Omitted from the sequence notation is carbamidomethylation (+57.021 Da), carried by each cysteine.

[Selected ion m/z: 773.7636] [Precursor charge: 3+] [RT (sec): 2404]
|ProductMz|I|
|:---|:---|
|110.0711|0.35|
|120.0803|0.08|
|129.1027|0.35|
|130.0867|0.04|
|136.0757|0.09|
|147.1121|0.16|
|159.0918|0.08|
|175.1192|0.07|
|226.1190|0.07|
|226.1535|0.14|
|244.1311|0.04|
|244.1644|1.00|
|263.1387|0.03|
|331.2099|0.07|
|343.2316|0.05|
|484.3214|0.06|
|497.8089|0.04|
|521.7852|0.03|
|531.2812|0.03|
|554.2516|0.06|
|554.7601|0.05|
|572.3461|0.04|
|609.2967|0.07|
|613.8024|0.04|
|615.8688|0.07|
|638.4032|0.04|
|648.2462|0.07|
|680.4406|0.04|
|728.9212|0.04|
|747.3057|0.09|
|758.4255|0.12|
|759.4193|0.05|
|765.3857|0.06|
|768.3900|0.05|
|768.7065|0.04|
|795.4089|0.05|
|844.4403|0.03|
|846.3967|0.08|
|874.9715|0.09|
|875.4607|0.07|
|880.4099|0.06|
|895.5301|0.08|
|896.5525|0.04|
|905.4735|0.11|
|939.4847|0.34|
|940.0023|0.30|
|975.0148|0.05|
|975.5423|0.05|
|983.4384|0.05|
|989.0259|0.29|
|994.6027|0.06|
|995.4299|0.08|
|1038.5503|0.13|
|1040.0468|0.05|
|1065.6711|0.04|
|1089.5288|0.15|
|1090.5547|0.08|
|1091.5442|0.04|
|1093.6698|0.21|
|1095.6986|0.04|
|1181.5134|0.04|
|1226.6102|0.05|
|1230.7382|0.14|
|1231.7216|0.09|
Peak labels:
mz,ion
147.1121,y1
244.1644,y2
343.2316,y3
1089.5288,y9
1226.6102,y10
613.8024,y10++
975.0148,y17++
484.3214,b4
680.4406,b6
895.5301,b8
994.6027,b9
497.8089,b9++
1093.6698,b10
1230.7382,b11
615.8688,b11++
728.9212,b13++
874.9715,b15++
939.4847,b16++
989.0259,b17++
1038.5503,b18++
129.1027,y1-H2O
130.0867,y1-NH3
226.1535,y2-H2O
1065.6711,a10
648.2462,int PEYEE
110.0711,Imm-H
136.0757,Imm-Y
Shortlist: {"RLTIPVTNVVHPEYEEVVPK": 0.99}
Modified residues: none | Chemical formula: C106H171N27O31 | Monoisotopic mass: 2318.2634 Da | Precursor mass error: +2.4 ppm | Explained intensity: 63% | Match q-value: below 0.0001 | Observed mass: 2318.269 Da | Residues the ladder does not order: R1-T3, P5-V6, T7-N8, P12-E13, Y14-E15

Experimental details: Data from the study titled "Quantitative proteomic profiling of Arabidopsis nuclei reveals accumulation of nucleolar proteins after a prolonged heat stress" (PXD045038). The sample is from Arabidopsis thaliana. Experimental condition: strain: Col-0; material: seedling nuclei; time: 15-day-old seedlings; medium: MS medium with 1% sucrose; extract: nuclear protein extract. The proteins had been digested by trypsin. Acquisition was done on Q Exactive Plus.